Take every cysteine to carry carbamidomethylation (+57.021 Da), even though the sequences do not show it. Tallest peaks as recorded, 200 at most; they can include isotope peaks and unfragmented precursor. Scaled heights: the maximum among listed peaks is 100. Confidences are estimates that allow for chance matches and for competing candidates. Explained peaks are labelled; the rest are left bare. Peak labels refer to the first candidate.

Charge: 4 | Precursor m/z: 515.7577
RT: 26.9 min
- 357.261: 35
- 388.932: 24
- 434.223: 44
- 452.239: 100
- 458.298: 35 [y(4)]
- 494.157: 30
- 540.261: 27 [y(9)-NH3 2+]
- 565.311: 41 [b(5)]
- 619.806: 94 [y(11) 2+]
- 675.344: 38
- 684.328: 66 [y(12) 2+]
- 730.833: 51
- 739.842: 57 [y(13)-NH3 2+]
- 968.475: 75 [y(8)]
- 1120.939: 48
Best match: VHSQIQEAAQHEEDTPLK
Estimated probability: 0.90
Formula: C87H138N26O32
Monoisotopic mass: 2058.9970 Da
Error: +2.3 ppm
Bond coverage: 5 of 17
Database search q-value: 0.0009

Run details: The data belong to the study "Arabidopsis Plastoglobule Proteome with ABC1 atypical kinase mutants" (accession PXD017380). Material from Arabidopsis thaliana was analysed. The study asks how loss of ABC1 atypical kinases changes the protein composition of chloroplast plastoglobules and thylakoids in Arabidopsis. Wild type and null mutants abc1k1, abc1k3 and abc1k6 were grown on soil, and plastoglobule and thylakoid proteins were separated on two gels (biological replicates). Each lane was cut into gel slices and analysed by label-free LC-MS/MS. Digest: trypsin. The peptides were measured on Q Exactive.